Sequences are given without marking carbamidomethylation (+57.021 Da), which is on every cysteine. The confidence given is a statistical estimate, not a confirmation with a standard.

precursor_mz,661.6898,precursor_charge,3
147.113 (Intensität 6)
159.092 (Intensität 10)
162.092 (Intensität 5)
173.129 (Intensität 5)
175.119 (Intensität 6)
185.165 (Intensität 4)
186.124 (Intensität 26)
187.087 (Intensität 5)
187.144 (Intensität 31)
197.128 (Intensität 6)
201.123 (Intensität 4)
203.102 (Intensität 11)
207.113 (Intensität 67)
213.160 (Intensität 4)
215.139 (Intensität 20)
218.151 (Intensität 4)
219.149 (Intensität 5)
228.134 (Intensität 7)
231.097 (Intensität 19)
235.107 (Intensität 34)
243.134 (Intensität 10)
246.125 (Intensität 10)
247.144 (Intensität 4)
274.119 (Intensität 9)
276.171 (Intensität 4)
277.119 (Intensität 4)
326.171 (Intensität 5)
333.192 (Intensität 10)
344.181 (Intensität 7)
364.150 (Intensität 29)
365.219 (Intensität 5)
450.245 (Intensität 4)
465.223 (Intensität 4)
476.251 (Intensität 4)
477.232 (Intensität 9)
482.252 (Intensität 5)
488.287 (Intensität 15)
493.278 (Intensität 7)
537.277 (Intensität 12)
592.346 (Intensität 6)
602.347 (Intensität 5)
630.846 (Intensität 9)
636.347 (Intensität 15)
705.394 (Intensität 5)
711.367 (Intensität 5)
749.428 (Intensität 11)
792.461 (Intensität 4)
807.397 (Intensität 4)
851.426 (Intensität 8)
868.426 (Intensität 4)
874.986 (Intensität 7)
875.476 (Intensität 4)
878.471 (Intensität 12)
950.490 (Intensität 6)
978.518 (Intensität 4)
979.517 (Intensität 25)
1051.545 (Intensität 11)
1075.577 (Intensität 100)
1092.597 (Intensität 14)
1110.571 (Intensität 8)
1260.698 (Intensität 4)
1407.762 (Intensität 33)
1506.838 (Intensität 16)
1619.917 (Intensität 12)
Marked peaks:
147.113 → y1 +K
218.151 → y2 +A
365.219 → y3 +F
493.278 → y4 +Q
247.144 → y4^2
592.346 → y5 +V
792.461 → y7 +SI
978.518 → y9 +GE
1075.577 → y10 +P
602.347 → y11^2 +K
1260.698 → y12 +G
630.846 → y12^2
1407.762 → y13 +F
1506.838 → y14 +V
1619.917 → y15 +L
874.986 → y16^2 +E
235.107 → b2 +SF
364.150 → b3 +E
477.232 → b4 +L
201.123 → y2-NH3
476.251 → y4-NH3
207.113 → a2
185.165 → int(LV-CO)
186.124 → int(GK)
213.160 → int(LV)
215.139 → int(EL-CO)
228.134 → int(VQ)
243.134 → int(EL)
277.119 → int(FE)
333.192 → int(FGK)
488.287 → int(IVQF)
Leading candidate: SFELVFGKPGESIVQFAK (very high)
Elemental formula: C94H143N21O26 | Calculated mass: 1982.0513 Da | Precursor mass error: -1.9 ppm | Share of listed intensity explained: 62% | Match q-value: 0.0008 | Source protein: UspA domain-containing protein (NEMVEDRAFT_v1g237410, A7SPH1) | Observed mass: 1982.048 Da | Specificity: one end was not made by the enzyme

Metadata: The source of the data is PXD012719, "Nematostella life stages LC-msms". The sample derives from Nematostella vectensis. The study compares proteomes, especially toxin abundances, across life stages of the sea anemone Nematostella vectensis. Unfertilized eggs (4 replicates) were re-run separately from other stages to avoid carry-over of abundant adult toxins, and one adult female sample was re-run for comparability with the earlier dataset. The proteins underwent trypsin digestion. Tandem mass spectra were obtained on Q Exactive. Fragments with a clear isotope pattern were recalculated as singly charged ions.